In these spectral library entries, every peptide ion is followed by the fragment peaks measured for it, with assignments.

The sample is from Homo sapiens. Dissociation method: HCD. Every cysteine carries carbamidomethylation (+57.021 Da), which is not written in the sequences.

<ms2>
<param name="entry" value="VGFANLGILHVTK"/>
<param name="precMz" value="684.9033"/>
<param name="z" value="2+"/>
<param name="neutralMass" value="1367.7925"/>
<Mz>110.072 120.081 129.103 130.087 134.994 136.076 147.113 157.097 169.097 183.113 187.144 193.320 205.098 219.113 228.135 237.135 239.095 248.161 276.134 284.009 285.155 299.062 304.165 305.994 313.024 315.039 347.234 355.071 359.028 375.205 390.179 421.255 429.040 429.088 444.226 458.241 469.047 472.220 484.287 507.974 520.328 521.324 529.309 533.324 557.312 578.243 585.304 586.329 597.372 606.857 635.366 687.371 705.541 708.233 747.447 761.545 767.478 880.568 907.464 945.526 977.570 994.603 1022.570 1065.644</Mz>
<y>84 906 92 68 54 62 167 59 45 42 60 41 48 41 52 60 152 264 55 76 58 84 331 43 49 71 113 188 437 44 44 65 40 377 164 47 48 203 320 76 209 46 51 153 218 52 79 178 331 76 77 136 58 68 56 44 999 245 174 58 57 574 73 351</y>
<ann>"H immonium" "F immonium" "a2" "y1-17" "" "" "y1" "b2" "" "" "" "" "int(GF)" "int(FA)" "int(NL)" "int(HV)" "" "y2" "int(GFA)" "" "int(NLG)" "" "b3" "" "" "" "y3" "" "" "b4" "int(GFAN)" "int(GILH)" "" "" "" "" "" "b5-17" "y4" "" "" "" "" "y10^2+" "" "" "b6-17" "" "y5" "y11^2+" "y12^2+" "" "" "" "" "" "y7" "y8" "" "" "y9-17" "y9" "b10" "y10"</ann>
</ms2>
Conf.: secure, 99%

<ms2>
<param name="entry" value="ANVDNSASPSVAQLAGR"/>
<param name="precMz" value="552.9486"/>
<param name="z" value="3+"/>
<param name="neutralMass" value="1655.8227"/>
<Mz>141.066 157.097 158.092 167.081 169.061 175.119 185.092 186.087 200.103 202.082 215.117 230.077 232.140 240.134 254.113 263.658 266.150 284.160 285.155 286.152 299.099 303.177 313.187 317.108 329.145 353.182 355.198 370.135 383.154 400.184 416.261 449.758 483.253 514.226 526.307 527.294 544.320 566.219 580.321 583.248 584.231 598.331 601.258 615.357 637.255 638.244 655.268 672.294 714.425 724.291 725.276 741.315 742.301 759.327 801.457 811.452 880.503 898.510 908.380 925.400 943.409 967.535 985.541 1056.578</Mz>
<y>72 68 69 96 99 102 112 347 102 38 34 47 158 51 59 81 65 48 71 43 55 396 36 32 38 29 35 48 32 36 521 259 38 33 74 162 558 44 54 44 60 36 73 999 43 37 91 71 284 65 51 71 126 110 308 30 70 442 43 125 54 30 141 42</y>
<ann>"" "int(SP-28)" "a2" "int(SP-18)" "b2-17" "y1" "int(SP)" "b2" "int(AQ)" "int(NS)" "y2-17" "int(DN)" "y2" "" "" "" "int(PSV-18)" "int(PSV)" "b3" "y3-17" "int(DNS-18)" "y3" "int(AQL)" "int(DNS)" "int(NVD)" "" "int(PSVA)" "" "b4-17" "b4" "y4" "y9^2+" "int(PSVAQ)" "b5" "" "y5-17" "y5" "" "" "b6-18" "b6-17" "y6-17" "b6" "y6" "" "" "b7-17" "b7" "y7" "" "" "b8-18" "b8-17" "b8" "y8" "" "y9-18" "y9" "" "b10-18" "b10" "y10-18" "y10" "y11"</ann>
</ms2>
Conf.: secure, 99%

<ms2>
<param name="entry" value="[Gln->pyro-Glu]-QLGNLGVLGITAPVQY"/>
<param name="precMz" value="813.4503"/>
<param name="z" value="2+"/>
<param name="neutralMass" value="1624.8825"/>
<Mz>101.071 120.080 133.086 136.075 169.097 169.133 172.071 177.112 182.081 185.127 185.164 197.128 213.160 214.154 228.134 247.107 254.150 272.160 292.128 293.111 297.191 310.139 325.186 343.197 351.166 368.191 369.210 396.184 409.209 438.272 456.284 459.170 464.248 477.179 481.276 482.286 489.232 506.260 509.271 521.267 539.315 548.276 549.265 566.292 577.294 594.362 612.370 620.342 637.364 648.331 649.351 665.360 678.339 699.789 761.415 778.445 818.438 835.465 848.445 948.554 961.533 1013.563 1031.554 1102.645</Mz>
<y>136 103 195 89 38 157 158 55 107 42 35 200 54 71 84 70 62 36 486 368 42 513 718 67 138 160 41 427 43 41 40 51 67 40 172 43 104 984 999 84 45 46 248 897 203 66 50 85 207 74 48 625 62 47 45 195 45 213 59 50 82 81 42 37</y>
<ann>"Q immonium" "" "" "Y immonium" "int(AP)" "" "int(GN)" "" "y1" "" "int(VL-28)" "a2" "int(VL)" "" "int(NL)" "" "a3" "int(GIT)" "y2-18" "y2-17" "" "y2" "int(PVQ)" "int(GITA)" "" "a4" "int(TAPV)" "b4" "y3" "" "" "" "" "" "a5" "" "y4-17" "y4" "b5" "" "" "b6-18" "b6-17" "b6" "y5" "" "" "" "a7" "b7-17" "" "b7" "y6" "" "b8-17" "b8" "b9-17" "b9" "y8" "b10" "y9" "" "" ""</ann>
</ms2>
Conf.: secure, 99%